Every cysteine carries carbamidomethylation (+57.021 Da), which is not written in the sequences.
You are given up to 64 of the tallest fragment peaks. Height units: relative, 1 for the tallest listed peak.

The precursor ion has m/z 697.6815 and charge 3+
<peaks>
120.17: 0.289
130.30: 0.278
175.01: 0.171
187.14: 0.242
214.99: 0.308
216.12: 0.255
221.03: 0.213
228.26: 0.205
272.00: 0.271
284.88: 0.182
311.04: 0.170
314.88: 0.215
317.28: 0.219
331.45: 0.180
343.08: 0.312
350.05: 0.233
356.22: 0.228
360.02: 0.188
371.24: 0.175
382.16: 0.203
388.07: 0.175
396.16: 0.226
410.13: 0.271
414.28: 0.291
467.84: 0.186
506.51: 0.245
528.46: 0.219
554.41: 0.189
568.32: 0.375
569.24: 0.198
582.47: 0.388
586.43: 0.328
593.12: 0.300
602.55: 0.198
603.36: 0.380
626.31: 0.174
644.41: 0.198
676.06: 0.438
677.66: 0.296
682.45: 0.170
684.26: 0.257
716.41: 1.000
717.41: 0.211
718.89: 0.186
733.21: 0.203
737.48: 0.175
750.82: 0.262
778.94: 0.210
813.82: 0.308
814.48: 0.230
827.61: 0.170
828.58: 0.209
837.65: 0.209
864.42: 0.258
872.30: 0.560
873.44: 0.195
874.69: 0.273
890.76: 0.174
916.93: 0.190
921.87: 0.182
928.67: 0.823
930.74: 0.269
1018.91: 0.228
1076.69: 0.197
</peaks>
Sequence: DVGAVTDGWNGFGVLNTAAAR
Chance of being right: 0.99
Other possibilities: n/a
Elemental formula: C91H139N27O30 | Bond coverage: 10 of 20 | Precursor neutral mass: 2090.023 Da | Order not shown by the fragments: D1-V2, V5-N10, G11-F12, G13-V14, N16-T17
Ions assigned:
716.41 y(7)
872.30 y(9)
603.36 y(6)
343.08 b(4)
214.99 b(2)
120.17 immonium F
272.00 b(3)
317.28 y(3)
1076.69 y(11)
873.44 y(9) 13C
388.07 y(4)
175.01 y(1)

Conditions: Sample origin: Methylorubrum extorquens PA1. Conditions of this sample: strain: PA1; material: bacterial cells. The sample was digested using trypsin. Spectra were recorded on Orbitrap Fusion using HCD fragmentation. Expect fragment mass errors of up to 0.5 m/z.